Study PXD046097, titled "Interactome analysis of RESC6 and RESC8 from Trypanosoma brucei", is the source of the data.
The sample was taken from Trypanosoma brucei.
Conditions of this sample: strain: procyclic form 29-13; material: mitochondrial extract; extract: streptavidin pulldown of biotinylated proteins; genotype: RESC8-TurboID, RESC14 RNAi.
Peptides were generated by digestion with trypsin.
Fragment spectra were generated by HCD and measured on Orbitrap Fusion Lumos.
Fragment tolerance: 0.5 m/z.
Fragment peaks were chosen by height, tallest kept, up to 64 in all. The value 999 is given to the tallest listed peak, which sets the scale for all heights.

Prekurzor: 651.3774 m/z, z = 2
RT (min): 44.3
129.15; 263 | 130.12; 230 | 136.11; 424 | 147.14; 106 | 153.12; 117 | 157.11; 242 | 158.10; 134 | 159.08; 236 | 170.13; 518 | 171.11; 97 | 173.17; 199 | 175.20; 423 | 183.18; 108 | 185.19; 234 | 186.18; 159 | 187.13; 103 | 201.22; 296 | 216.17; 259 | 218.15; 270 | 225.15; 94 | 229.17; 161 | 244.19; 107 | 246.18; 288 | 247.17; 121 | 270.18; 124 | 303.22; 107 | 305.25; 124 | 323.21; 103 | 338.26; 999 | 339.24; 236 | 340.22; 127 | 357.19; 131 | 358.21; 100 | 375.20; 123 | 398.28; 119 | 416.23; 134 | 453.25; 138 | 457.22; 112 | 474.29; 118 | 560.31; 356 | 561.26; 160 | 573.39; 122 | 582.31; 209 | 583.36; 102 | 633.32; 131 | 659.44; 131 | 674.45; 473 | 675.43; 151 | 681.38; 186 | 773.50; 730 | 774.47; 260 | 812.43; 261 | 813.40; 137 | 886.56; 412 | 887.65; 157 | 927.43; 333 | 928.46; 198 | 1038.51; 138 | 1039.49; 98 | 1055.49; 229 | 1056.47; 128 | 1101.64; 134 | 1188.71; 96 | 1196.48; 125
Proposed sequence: LSSQIVTVEAVR
Assignment confidence: near certain
Mods: none; Monoisotopic mass: 1300.7351 Da; Cleavages seen: 8 of 11; Source protein: Uncharacterized protein (Tb05.6E7.450, Q57UA2); Residues: 113-124; Taxon: Trypanosoma brucei; Precursor neutral mass: 1300.740 Da
Peak annotations:
175.20 → y1
474.29 → y4
573.39 → y5
674.45 → y6
773.50 → y7
886.56 → y8
1101.64 → y10
1188.71 → y11
201.22 → b2
416.23 → b4
157.11 → y1-H2O
183.18 → b2-H2O
270.18 → b3-H2O
398.28 → b4-H2O
173.17 → a2
675.43 → y6 isotope
774.47 → y7 isotope
887.65 → y8 isotope